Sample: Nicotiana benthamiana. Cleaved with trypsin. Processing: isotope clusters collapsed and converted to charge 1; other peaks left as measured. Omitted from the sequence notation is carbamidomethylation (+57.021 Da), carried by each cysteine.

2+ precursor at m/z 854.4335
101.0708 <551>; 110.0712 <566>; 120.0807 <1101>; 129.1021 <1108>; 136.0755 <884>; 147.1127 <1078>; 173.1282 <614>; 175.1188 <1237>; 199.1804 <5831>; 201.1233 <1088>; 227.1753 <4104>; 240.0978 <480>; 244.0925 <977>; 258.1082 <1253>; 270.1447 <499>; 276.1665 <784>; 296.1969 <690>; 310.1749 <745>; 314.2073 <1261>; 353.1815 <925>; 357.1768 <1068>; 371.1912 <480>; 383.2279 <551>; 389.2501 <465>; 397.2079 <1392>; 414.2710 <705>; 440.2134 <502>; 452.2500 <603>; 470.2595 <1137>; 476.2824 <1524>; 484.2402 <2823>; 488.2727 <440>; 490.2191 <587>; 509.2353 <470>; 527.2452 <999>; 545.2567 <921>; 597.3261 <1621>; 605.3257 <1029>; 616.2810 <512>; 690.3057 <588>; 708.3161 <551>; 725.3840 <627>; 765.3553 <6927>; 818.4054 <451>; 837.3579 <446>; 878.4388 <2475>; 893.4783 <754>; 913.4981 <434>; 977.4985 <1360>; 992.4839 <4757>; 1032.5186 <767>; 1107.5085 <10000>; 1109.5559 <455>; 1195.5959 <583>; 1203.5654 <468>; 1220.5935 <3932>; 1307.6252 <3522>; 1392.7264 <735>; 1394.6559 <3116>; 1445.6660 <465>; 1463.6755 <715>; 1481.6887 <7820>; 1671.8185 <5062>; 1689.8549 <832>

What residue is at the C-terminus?
R, that is, arginine.

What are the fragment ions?
175.1188 is y1 +R | 276.1665 is y2 +T | 389.2501 is y3 +L | 476.2824 is y4 +S | 605.3257 is y5 +E | 765.3553 is y6 +C | 878.4388 is y7 +I | 992.4839 is y8 +N | 1107.5085 is y9 +D | 1220.5935 is y10 +I | 1307.6252 is y11 +S | 1394.6559 is y12 +S | 1481.6887 is y13 +S | 227.1753 is b2 +LL | 314.2073 is b3 +S | 488.2727 is b5 +SS | 545.2567 is y9-H2O++ | 1203.5654 is y10-NH3 | 1463.6755 is y13-H2O | 296.1969 is b3-H2O | 383.2279 is b4-H2O | 470.2595 is b5-H2O | 199.1804 is a2 | 173.1282 is int LS-CO | 201.1233 is int LS

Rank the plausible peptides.
LLSSSIDNICESLTR 99%

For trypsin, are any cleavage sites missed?
None present.

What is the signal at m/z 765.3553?
The m/z 765.3553 peak is y6, meaning the last 6 residues (CESLTR), charge 1+.

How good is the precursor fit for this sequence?
The calculated m/z equals 854.4327; accordingly, the error equals +0.9 ppm.

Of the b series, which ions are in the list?
b2, b3 and b5.